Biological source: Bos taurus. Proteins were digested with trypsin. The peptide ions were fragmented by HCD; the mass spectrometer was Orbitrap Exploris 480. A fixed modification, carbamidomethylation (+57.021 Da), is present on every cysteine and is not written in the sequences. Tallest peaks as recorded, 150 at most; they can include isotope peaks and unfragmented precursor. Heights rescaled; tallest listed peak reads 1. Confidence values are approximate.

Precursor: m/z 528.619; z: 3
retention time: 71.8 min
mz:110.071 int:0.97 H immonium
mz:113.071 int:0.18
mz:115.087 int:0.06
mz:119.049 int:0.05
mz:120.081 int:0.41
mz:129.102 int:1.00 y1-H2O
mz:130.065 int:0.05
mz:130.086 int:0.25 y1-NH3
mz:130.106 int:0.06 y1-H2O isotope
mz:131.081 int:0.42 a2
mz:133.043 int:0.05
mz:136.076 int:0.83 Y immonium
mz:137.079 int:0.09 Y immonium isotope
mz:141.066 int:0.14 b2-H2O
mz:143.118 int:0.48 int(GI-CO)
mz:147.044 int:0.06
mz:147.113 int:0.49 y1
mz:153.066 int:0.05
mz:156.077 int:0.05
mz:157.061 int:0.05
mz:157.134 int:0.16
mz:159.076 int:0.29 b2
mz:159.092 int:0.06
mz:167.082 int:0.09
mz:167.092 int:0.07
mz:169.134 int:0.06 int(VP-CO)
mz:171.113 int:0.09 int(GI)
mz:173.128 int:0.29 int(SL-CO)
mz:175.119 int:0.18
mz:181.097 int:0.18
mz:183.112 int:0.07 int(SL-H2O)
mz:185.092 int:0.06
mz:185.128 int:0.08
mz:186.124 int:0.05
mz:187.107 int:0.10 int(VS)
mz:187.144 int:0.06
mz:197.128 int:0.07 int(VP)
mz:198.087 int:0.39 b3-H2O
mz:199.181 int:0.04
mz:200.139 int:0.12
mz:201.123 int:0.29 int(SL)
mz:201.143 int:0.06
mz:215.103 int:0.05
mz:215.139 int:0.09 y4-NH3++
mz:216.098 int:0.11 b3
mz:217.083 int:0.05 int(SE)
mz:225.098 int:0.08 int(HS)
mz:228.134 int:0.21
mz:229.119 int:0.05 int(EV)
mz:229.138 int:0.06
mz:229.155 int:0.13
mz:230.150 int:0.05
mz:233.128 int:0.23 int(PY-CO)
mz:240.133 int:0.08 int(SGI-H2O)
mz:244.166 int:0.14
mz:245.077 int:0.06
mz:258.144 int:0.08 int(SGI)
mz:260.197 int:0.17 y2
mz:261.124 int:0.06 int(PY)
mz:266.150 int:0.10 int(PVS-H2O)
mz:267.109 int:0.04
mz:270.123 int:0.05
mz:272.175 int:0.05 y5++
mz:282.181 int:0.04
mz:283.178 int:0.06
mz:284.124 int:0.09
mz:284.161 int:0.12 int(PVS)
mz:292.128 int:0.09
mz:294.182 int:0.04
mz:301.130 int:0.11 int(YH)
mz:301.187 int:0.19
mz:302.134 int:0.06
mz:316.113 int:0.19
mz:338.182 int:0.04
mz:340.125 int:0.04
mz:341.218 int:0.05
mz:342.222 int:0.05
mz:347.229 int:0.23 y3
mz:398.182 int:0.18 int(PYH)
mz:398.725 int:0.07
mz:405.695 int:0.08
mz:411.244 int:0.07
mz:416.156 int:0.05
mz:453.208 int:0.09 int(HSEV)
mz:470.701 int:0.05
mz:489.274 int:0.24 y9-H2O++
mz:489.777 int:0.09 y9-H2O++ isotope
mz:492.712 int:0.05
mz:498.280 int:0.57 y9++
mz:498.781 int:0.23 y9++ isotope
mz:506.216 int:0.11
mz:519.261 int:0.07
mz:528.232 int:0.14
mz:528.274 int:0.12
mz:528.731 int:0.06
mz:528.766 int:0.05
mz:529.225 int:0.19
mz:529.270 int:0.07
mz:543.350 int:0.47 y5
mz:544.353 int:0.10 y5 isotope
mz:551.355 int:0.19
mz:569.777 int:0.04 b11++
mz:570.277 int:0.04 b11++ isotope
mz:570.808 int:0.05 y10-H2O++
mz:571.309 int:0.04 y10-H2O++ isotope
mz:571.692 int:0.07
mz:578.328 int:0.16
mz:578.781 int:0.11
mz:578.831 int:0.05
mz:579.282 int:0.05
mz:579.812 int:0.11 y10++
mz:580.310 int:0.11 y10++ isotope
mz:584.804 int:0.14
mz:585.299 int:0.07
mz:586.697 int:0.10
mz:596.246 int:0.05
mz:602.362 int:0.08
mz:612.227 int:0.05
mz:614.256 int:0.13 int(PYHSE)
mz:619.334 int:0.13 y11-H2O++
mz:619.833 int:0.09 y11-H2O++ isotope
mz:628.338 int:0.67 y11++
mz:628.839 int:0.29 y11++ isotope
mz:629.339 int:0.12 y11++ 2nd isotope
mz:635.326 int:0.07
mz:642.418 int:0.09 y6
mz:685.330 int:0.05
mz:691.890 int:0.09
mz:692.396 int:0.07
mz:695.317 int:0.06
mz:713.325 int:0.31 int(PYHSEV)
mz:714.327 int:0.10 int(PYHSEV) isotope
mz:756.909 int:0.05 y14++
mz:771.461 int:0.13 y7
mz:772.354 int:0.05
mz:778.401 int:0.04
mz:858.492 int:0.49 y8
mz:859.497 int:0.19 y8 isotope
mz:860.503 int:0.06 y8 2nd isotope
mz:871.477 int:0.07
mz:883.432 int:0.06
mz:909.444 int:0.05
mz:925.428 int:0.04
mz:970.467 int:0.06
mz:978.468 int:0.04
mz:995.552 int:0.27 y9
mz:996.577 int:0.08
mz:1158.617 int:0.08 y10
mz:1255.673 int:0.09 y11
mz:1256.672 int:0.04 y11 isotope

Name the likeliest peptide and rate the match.
ASGIPYHSEVPVSLK
Est. probability: 99%
Next best: none close

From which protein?
Spectrin beta chain (SPTBN1, A0A3Q1MXU7), residues 2243 to 2257.

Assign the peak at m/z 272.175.
You are looking at y5++ at m/z 272.175, which corresponds to the last 5 residues (PVSLK), charge 2+.